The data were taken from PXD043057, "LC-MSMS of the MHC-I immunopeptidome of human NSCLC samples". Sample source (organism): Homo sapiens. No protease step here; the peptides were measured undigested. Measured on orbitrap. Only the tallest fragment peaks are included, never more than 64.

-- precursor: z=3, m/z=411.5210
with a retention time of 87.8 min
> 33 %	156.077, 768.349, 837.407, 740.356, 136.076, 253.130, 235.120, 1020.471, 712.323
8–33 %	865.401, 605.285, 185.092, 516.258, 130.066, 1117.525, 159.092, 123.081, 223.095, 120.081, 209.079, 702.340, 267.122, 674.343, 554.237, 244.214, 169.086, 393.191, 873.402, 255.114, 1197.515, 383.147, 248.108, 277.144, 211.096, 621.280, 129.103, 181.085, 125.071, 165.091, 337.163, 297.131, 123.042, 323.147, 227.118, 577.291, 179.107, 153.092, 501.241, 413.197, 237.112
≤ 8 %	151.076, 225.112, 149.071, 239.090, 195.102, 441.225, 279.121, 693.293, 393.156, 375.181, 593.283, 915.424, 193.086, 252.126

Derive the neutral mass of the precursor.
1231.541 Da, i.e. (m/z − 1.00728) × 3.

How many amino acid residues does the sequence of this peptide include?
It contains 9 residues.

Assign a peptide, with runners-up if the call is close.
DPFRDWYPH (secure)

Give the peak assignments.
{"imm F": 120.08, "imm Y": 136.08, "y1": 156.08, "imm W": 159.09, "a2": 185.09, "y2-H2O": 235.12, "y2": 253.13, "b4": 516.26, "internal FRDW": 605.29, "internal RDWY": 621.28, "internal PFRDW": 702.34, "internal PFRDWY": 865.40, "y6": 873.40, "y7": 1020.47, "y8": 1117.53}

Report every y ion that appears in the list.
y1, y2, y6, y7 and y8.

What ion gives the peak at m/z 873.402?
What appears at m/z 873.402 is y6, namely the last 6 residues (RDWYPH), charge 1+.